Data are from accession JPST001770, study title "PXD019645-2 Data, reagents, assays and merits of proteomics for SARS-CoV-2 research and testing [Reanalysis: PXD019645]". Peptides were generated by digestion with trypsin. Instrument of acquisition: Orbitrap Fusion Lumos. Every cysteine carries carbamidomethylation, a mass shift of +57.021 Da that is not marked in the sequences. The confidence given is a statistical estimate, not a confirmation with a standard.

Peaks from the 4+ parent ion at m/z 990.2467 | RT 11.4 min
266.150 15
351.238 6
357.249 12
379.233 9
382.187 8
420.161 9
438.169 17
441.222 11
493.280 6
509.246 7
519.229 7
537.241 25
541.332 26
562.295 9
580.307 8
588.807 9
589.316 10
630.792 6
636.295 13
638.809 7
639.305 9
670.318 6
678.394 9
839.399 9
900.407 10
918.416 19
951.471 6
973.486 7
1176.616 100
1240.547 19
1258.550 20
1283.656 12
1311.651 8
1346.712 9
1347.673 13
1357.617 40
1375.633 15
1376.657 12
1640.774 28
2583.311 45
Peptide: ENGHVPFHPSSSVPPAINSIGSNANTGLPCQIHPSPLK (fairly confident, 90%)
Modified residues: only the fixed ones
Chemical formula: C173H269N51O54S
Matched intensity: 75%
Bonds covered: 10 of 37
Observed mass: 3956.958 Da
Interpreted peaks: y3 +PLK (357.249), y5 +PS (541.332), y6 +H (678.394), y10 (1176.616), y10(2+) (588.807), y12 +GL (1346.712), y25 (2583.311), b4 (438.169), b5 +V (537.241), b8 +PFH (918.416), b13 (1375.633), b16 +PPA (1640.774), y10-NH3(2+) (580.307), y25-NH3(2+) (1283.656), b4-H2O (420.161), b5-H2O (519.229), b7-H2O(2+) (382.187), b8-H2O (900.407), b12-H2O (1258.550), b13-H2O (1357.617), a5 (509.246), int(PPA) (266.150), int(PPAI) (379.233)